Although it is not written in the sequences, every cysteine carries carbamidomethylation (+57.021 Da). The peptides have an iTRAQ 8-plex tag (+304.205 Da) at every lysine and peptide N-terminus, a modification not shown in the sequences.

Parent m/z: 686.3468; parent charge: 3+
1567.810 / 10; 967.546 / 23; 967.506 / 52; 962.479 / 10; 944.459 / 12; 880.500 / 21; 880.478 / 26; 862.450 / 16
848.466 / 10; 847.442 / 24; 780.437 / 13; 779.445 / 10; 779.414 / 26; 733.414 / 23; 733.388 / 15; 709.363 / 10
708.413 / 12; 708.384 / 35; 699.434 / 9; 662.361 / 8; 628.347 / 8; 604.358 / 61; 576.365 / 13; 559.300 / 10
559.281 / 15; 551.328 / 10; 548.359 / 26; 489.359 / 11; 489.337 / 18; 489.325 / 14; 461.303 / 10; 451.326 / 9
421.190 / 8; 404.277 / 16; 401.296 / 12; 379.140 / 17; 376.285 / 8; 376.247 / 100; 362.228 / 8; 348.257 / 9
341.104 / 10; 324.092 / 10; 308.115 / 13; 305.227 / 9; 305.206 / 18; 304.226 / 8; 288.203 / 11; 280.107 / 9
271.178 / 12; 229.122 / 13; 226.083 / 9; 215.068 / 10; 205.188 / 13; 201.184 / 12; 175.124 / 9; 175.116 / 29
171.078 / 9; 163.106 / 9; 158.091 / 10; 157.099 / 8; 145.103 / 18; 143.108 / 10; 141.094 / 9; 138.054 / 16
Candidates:
- AIDENNESTACFLIR, firm
Modifications: only the fixed ones | Molecular formula: C80[13C]7H141N24[15N]O30S | Bonds covered: 12 of 14 | Source protein: Ankyrin repeat and FYVE domain containing 1 (ANKFY1, A0ABI7XGR6) | Protein positions: 745-759 | Precursor neutral mass: 2056.019 Da | Residues the ladder does not order: N6-E7, F12-L13
Ions assigned: 158.09: y1-NH3+, 175.12: y1+, 271.18: y2-NH3+, 288.20: y2+, 348.26: a1+, 376.25: b1+, 379.14: internal-ACF, 421.19: internal-CFL, 489.34: b2+, 548.36: y4+, 576.37: a3+, 604.36: b3+, 708.38: y5+, 733.41: b4+, 779.41: y6+, 847.44: b5+, 862.45: y7-H2O+, 880.48: y7+, 944.46: b6-NH3+, 967.51: y8+

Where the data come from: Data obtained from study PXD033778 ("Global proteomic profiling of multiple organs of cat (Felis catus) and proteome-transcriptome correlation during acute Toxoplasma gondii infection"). Sample from Felis catus. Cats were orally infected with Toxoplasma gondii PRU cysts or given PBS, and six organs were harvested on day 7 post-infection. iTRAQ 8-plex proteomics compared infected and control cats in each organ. The sample: time: 7 days post-infection. The digest was prepared with trypsin. Instrument: TripleTOF 5600.